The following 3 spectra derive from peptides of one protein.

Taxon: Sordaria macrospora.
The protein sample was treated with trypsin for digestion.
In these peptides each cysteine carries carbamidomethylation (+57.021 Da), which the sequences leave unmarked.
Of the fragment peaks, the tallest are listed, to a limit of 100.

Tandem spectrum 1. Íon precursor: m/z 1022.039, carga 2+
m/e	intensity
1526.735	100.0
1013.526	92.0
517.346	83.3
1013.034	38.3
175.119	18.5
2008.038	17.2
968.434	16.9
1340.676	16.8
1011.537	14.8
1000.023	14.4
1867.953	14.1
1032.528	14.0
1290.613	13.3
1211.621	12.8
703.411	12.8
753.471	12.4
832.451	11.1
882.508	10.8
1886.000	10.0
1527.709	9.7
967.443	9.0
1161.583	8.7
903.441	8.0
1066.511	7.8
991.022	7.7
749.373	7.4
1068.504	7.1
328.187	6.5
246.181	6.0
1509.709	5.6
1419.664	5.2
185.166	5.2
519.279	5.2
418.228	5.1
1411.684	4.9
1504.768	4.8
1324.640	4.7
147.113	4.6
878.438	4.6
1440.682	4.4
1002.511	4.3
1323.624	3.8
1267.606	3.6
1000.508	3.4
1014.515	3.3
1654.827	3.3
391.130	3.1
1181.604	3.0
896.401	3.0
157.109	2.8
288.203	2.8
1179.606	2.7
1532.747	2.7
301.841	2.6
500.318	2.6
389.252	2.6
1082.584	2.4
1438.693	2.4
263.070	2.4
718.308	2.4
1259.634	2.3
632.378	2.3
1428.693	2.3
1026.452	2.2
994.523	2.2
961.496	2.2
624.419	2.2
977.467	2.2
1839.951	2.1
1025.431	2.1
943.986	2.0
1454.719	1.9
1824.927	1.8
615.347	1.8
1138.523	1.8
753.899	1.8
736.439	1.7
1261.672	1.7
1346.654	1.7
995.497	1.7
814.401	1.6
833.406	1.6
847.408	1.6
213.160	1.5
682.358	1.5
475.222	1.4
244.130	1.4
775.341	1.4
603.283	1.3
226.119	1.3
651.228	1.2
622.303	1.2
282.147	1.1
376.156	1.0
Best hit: RLQLLEEEAEEADKTLR
Chance of being right: 99%
Could also be: none
Explained peaks: 1526.735 = b13+ | 1013.526 = p-NH3++ | 517.346 = y4+ | 1013.034 = p-H2O++ | 175.119 = y1+ | 1340.676 = b11+ | 1011.537 = b8+ | 1032.528 = y9+ | 1290.613 = y11+ | 1211.621 = b10+ | 703.411 = y6+ | 753.471 = b6+ | 832.451 = y7+ | 882.508 = b7+ | 1161.583 = y10+ | 1509.709 = b13-NH3+ | 1419.664 = y12+ | 1411.684 = b12+ | 878.438 = b15++ | 1323.624 = b11-NH3+ | 1014.515 = y9-H2O+ | 1654.827 = b14+ | 157.109 = y1-H2O+ | 288.203 = y2+ | 1532.747 = y13+ | 500.318 = y4-NH3+ | 389.252 = y3+ | 1082.584 = b9+ | 632.378 = y5+ | 994.523 = b8-NH3+ | 961.496 = y8+ | 624.419 = b5+ | 943.986 = y16++ | 615.347 = y5-NH3+ | 736.439 = b6-NH3+ | 814.401 = y14-H2O++ | 244.130 = int. DK
Probable second peptide in the scan: VLDM(+15.99)QDGSIVAM(+15.99)TETGDVK, 2+, precursor 1020.98. Ions: 147.113 = y1+ | 213.160 = b2+ | 246.181 = y2+ | 328.187 = b3+ | 418.228 = y4+ | 475.222 = b4+ | 519.279 = y5+ | 603.283 = b5+ | 718.308 = b6+ | 749.373 = y7+ | 896.401 = y8+ | 967.443 = y9+ | 1066.511 = y10+

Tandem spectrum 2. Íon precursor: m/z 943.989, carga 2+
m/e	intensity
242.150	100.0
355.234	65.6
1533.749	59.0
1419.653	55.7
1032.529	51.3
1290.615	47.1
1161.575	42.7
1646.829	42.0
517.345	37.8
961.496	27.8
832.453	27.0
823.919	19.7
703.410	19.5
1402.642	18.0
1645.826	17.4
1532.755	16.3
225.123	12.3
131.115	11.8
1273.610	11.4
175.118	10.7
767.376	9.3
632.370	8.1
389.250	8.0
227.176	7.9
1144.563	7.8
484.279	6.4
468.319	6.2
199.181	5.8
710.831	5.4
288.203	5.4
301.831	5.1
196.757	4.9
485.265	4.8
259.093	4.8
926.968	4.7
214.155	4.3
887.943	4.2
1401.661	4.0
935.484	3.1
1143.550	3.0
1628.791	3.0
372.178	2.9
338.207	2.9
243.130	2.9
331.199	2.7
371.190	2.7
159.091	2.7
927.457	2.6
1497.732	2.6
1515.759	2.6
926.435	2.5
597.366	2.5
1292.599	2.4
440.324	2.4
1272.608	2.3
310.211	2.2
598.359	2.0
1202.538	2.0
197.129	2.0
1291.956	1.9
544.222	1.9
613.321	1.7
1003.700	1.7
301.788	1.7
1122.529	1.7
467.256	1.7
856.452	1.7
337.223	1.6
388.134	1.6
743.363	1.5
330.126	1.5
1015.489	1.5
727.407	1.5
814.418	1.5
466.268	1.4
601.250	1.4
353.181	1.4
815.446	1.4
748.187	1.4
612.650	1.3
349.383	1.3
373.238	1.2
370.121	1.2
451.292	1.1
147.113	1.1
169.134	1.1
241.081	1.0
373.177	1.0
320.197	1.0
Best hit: LQLLEEEAEEADKTLR
Chance of being right: 99%
Could also be: none
Explained peaks: 242.150 = b2+ | 355.234 = b3+ | 1419.653 = y12+ | 1032.529 = y9+ | 1290.615 = y11+ | 1161.575 = y10+ | 517.345 = y4+ | 961.496 = y8+ | 832.453 = y7+ | 703.410 = y6+ | 1402.642 = y12-NH3+ | 1645.826 = y14+ | 1532.755 = y13+ | 225.123 = b2-NH3+ | 175.118 = y1+ | 632.370 = y5+ | 389.250 = y3+ | 227.176 = int. LL | 484.279 = int. QLLE | 468.319 = b4+ | 199.181 = int. LL-CO | 288.203 = y2+ | 259.093 = int. EE | 214.155 = a2+ | 1628.791 = y14-NH3+ | 372.178 = int. LEE | 338.207 = b3-NH3+ | 597.366 = b5+ | 440.324 = a4+ | 1272.608 = y11-H2O+ | 337.223 = b3-H2O+ | 388.134 = int. EEE | 814.418 = y14-H2O++ | 370.121 = int. EEE-H2O | 451.292 = b4-NH3+ | 241.081 = int. EE-H2O

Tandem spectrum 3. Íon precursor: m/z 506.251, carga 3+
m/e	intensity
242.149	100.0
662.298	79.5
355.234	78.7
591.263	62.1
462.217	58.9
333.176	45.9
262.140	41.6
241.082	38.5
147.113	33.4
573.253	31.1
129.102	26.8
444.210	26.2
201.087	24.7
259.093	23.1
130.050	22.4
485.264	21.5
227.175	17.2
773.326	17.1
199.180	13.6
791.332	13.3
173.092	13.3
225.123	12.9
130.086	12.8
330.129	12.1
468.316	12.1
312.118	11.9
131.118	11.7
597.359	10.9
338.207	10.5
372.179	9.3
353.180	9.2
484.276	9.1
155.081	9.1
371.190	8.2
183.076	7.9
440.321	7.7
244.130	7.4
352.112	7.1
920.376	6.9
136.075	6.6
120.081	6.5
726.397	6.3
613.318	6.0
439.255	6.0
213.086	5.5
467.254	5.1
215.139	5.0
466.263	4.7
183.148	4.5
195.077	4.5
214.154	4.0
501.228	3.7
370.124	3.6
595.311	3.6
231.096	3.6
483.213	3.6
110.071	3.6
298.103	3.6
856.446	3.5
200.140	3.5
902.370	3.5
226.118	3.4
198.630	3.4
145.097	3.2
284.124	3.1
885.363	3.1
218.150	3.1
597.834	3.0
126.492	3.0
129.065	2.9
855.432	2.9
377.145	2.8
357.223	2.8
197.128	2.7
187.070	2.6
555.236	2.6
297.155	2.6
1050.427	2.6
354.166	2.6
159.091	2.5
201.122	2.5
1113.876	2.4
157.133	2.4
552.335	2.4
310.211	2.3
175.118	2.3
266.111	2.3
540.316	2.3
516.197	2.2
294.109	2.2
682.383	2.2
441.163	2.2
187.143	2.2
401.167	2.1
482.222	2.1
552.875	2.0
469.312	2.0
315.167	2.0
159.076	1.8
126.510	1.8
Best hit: LQLLEEEAEEADK
Chance of being right: 99%
Could also be: none
Explained peaks: 242.149 = b2+ | 662.298 = y6+ | 355.234 = b3+ | 591.263 = y5+ | 462.217 = y4+ | 333.176 = y3+ | 262.140 = y2+ | 241.082 = int. EE-H2O | 147.113 = y1+ | 573.253 = y5-H2O+ | 129.102 = y1-H2O+ | 444.210 = y4-H2O+ | 201.087 = int. EA | 259.093 = int. EE | 227.175 = int. LL | 773.326 = y7-H2O+ | 199.180 = int. LL-CO | 791.332 = y7+ | 173.092 = int. EA-CO | 225.123 = b2-NH3+ | 130.086 = y1-NH3+ | 330.129 = int. EEA | 468.316 = b4+ | 312.118 = int. EEA-H2O | 597.359 = b5+ | 338.207 = b3-NH3+ | 484.276 = int. QLLE | 183.076 = int. EA-H2O | 440.321 = a4+ | 244.130 = y2-H2O+ | 920.376 = y8+ | 726.397 = b6+ | 214.154 = a2+ | 231.096 = int. EE-CO | 902.370 = y8-H2O+ | 855.432 = b7+ | 187.070 = int. AD | 401.167 = int. AEEA | 315.167 = y3-H2O+ | 159.076 = int. AD-CO

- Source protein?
  Tropomyosin (SMACR_07536, A0A8S9A0W7).

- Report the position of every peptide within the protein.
  RLQLLEEEAEEADKTLR (87-103), LQLLEEEAEEADK (88-100), LQLLEEEAEEADKTLR (88-103).

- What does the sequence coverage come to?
  The peptides cover 17 of the 161 residues, i.e. 11%.